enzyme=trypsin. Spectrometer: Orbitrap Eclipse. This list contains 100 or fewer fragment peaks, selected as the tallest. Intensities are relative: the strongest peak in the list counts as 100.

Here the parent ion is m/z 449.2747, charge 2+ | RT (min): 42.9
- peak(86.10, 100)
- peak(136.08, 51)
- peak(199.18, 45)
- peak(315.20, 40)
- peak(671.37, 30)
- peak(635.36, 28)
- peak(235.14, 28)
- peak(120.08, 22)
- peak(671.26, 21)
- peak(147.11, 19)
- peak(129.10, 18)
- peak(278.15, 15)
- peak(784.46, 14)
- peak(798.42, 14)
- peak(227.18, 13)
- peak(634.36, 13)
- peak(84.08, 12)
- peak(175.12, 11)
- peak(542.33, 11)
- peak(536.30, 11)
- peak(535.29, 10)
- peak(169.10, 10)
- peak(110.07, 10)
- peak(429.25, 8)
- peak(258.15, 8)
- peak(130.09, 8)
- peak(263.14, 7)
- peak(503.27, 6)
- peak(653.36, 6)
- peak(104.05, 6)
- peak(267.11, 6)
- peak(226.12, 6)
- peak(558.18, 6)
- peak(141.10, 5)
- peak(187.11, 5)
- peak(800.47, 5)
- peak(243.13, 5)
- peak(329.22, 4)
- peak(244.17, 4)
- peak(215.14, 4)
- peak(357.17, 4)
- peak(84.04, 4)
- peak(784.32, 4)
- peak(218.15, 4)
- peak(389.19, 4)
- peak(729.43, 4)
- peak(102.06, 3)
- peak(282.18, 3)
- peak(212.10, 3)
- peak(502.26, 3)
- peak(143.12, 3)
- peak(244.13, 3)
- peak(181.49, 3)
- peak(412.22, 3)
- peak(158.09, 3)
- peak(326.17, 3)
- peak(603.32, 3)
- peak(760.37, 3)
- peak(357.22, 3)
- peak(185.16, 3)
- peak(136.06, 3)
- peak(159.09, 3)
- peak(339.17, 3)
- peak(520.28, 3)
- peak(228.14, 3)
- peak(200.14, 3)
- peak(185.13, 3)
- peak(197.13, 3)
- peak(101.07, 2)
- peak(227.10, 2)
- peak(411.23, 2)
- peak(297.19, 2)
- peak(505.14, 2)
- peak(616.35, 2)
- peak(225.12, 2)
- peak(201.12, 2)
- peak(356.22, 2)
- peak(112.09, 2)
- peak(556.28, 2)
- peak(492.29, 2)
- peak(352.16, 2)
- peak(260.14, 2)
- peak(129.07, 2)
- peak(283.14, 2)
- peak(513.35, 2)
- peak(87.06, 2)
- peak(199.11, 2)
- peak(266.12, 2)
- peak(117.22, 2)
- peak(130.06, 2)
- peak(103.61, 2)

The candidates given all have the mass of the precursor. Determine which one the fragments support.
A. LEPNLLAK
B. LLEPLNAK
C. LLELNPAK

The answer is LLELNPAK, option C. How many b and y ions match? 4 for A, 7 for B and 9 for C.

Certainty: near certain, 99%
Fragment ions: 84.04 -> immonium E-H2O, 84.08 -> immonium K-NH3, 86.10 -> immonium L/I, 87.06 -> immonium N, 102.06 -> immonium E, 129.10 -> y1-H2O, 130.09 -> y1-NH3, 147.11 -> y1, 199.18 -> a2, 200.14 -> y2-H2O, 201.12 -> y2-NH3, 218.15 -> y2, 227.18 -> b2, 283.14 -> internal NPA, 297.19 -> y3-H2O, 315.20 -> y3, 339.17 -> internal ELN-H2O, 356.22 -> b3, 357.17 -> internal ELN, 411.23 -> y4-H2O, 412.22 -> y4-NH3, 429.25 -> y4, 542.33 -> y5, 653.36 -> y6-H2O, 671.37 -> y6, 784.46 -> y7